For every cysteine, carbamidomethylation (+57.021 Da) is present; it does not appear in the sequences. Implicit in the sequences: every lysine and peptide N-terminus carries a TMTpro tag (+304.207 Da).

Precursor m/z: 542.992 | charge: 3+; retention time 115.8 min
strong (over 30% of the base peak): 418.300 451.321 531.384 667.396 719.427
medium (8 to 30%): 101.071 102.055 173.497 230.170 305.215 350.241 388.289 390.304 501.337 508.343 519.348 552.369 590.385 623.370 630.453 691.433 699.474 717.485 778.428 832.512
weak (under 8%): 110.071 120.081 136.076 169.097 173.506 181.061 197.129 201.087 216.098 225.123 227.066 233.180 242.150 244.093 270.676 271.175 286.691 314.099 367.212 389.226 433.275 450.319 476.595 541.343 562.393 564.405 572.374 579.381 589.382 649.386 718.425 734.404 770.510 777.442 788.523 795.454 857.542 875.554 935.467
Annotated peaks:
451.321  y1
552.369  y2
667.396  y3
795.454  y4
418.300  b1
519.348  b2
590.385  b3
719.427  b4
832.512  b5
649.386  y3-H2O
777.442  y4-H2O
778.428  y4-NH3
389.226  y4-H2O++
501.337  b2-H2O
572.374  b3-H2O
390.304  a1
562.393  a3
691.433  a4
201.087  int(AE)
216.098  int(QD-CO)
242.150  int(LQ)
244.093  int(QD)
101.071  imm(Q)
102.055  imm(E)
305.215  whole tag
Rank 1: LTAELQDTK
How sure: 0.99
Chemical formula: C59[13C]14H125N13[15N]4O23; Explained intensity: 57%; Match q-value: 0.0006; Protein: Unconventional myosin-XVIIIa (Myo18a, Q9JMH9); Position in protein: 1431-1439; Organism: Mus musculus; Observed mass: 1625.954 Da; Residues the ladder does not order: none

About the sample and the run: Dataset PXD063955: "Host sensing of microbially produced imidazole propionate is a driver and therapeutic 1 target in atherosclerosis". Species of origin: Mus musculus. Peptides were produced with trypsin as the protease. These are HCD spectra acquired on Orbitrap Fusion.